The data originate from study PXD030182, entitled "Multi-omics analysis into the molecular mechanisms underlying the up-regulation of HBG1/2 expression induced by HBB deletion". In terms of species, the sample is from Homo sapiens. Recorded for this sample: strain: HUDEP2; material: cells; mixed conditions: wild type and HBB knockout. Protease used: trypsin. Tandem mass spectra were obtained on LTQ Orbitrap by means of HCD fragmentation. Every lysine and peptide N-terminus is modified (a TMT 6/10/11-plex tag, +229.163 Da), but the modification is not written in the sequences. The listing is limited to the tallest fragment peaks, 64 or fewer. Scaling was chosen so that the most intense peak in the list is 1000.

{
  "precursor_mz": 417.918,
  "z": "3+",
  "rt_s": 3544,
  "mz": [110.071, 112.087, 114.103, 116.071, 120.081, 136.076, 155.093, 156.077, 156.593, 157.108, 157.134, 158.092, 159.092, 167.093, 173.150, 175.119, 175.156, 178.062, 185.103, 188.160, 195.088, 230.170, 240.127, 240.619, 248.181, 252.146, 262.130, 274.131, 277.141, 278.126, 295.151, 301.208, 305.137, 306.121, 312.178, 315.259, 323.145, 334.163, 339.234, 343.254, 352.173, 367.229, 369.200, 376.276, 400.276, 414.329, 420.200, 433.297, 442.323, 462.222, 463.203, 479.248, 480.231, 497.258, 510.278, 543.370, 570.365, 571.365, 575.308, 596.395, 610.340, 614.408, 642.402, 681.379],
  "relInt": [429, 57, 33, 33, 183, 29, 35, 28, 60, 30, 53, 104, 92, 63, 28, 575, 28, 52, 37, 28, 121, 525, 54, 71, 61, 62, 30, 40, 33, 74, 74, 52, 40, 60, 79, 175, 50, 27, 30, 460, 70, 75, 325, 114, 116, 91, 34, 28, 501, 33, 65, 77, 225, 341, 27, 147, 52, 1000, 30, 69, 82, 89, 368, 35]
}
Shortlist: {"LVEALQGHR": 0.99}
Modifications: only the fixed ones | Elemental formula: C52[13C]4H95N16[15N]O15 | Calculated mass: 1250.7298 Da | Explained intensity: 77% | Source protein: E3 ubiquitin-protein ligase HERC2 (HERC2, O95714) | Species: Homo sapiens
Fragment assignments:
| m/z | ion |
|---|---|
| 110.071 | H immonium |
| 112.087 | R-NH3 immonium |
| 156.593 | y2(2+) |
| 157.108 | y1-H2O |
| 158.092 | y1-NH3 |
| 167.093 | internal-GH-CO |
| 175.119 | y1 |
| 185.103 | y3(2+) |
| 195.088 | internal-GH |
| 230.170 | intact tag |
| 240.619 | y4-NH3(2+) |
| 295.151 | y2-NH3 |
| 312.178 | y2 |
| 315.259 | a1 |
| 323.145 | internal-QGH |
| 343.254 | b1 |
| 352.173 | y3-NH3 |
| 369.200 | y3 |
| 414.329 | a2 |
| 442.323 | b2 |
| 479.248 | y4-H2O |
| 480.231 | y4-NH3 |
| 497.258 | y4 |
| 543.370 | a3 |
| 571.365 | b3 |
| 610.340 | y5 |
| 614.408 | a4 |
| 642.402 | b4 |
| 681.379 | y6 |